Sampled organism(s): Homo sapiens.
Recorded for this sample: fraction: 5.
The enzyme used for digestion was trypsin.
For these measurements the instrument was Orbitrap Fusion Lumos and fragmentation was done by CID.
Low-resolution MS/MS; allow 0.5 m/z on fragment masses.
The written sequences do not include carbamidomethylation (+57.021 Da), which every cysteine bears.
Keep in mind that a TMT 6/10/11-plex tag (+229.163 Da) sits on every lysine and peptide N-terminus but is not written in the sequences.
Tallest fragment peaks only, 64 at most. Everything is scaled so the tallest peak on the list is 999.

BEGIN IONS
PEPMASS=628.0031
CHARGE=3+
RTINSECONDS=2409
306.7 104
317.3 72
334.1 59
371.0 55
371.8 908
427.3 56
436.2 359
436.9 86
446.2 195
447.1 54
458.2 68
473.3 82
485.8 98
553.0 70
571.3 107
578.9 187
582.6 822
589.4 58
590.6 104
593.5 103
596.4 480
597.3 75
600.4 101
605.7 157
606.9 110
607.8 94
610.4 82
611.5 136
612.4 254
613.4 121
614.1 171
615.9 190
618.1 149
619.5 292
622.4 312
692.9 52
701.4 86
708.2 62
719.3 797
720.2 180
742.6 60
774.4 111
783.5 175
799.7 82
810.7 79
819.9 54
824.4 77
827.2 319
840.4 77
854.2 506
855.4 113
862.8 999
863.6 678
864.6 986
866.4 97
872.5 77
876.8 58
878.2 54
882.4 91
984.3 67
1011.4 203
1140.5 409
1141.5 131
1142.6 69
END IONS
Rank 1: SEGSEYEEIPKR
Assignment confidence: 0.55
Lower-ranked matches: SEGSEYEELPKR, 0.40
I/L variants: identical fragment masses.
Peak assignments under the best match: b1 317.3 | y4^2+ 371.8 | y5^2+ 436.2 | b2 446.2 | b2 iso1 447.1 | y7^2+ 582.6 | y3-H2O 611.5 | y3-NH3 612.4 | y3-NH3 iso1 613.4 | b5-H2O 701.4 | b5 or y10^2+ 719.3 | y4 742.6 | y11-H2O^2+ 774.4 | y11^2+ 783.5 | b11^2+ 854.2 | b6 882.4 | b7 1011.4 | b8 1140.5 | b8 iso1 1141.5